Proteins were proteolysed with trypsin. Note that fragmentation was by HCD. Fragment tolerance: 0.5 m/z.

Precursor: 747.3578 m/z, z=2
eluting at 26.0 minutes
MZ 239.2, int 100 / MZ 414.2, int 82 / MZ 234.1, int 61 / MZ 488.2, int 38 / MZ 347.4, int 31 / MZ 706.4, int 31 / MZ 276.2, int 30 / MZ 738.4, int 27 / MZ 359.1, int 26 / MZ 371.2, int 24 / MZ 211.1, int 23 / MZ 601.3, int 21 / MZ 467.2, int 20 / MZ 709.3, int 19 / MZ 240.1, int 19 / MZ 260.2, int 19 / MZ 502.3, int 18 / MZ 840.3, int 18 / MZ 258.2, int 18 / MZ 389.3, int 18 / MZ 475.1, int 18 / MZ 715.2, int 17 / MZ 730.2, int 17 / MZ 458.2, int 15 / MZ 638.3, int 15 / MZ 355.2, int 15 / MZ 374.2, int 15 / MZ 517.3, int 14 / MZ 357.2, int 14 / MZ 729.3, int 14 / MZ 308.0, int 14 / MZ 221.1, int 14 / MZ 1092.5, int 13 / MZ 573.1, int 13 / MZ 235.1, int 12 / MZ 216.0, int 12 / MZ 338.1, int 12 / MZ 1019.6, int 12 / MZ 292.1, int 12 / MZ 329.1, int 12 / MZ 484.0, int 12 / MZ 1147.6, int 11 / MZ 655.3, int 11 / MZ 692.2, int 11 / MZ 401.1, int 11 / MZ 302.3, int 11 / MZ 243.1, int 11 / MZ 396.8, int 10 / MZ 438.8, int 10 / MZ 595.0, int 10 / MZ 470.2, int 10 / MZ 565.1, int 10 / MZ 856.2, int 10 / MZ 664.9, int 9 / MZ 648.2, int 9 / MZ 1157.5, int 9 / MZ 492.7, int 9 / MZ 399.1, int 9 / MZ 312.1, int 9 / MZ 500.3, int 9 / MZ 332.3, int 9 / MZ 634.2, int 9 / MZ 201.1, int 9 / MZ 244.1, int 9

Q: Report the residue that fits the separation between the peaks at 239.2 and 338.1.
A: The gap amounts to 98.9; the matching residue is valine (V) at residue mass 99.1.

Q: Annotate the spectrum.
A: 211.1 -> a_2, 221.1 -> b_2-H2O, 234.1 -> y_2, 239.2 -> b_2, 329.1 -> y_3-H2O, 338.1 -> b_3, 347.4 -> y_3, 458.2 -> y_4-NH3, 467.2 -> b_4, 475.1 -> y_4, 638.3 -> y_5, 709.3 -> b_6, 738.4 -> p-H2O(2+), 1147.6 -> b_9

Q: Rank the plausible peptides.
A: HTVEQNM[Oxidation]YQLSK 99%

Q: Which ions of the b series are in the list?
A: b2, b3, b4, b6 and b9.

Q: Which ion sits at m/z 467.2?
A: The ion b_4 gives the peak at m/z 467.2; it corresponds to the first 4 residues (HTVE), charge 1+.

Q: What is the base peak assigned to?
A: The m/z 239.2 peak is b_2, meaning the first 2 residues (HT), charge 1+.

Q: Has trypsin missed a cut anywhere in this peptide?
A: No, none.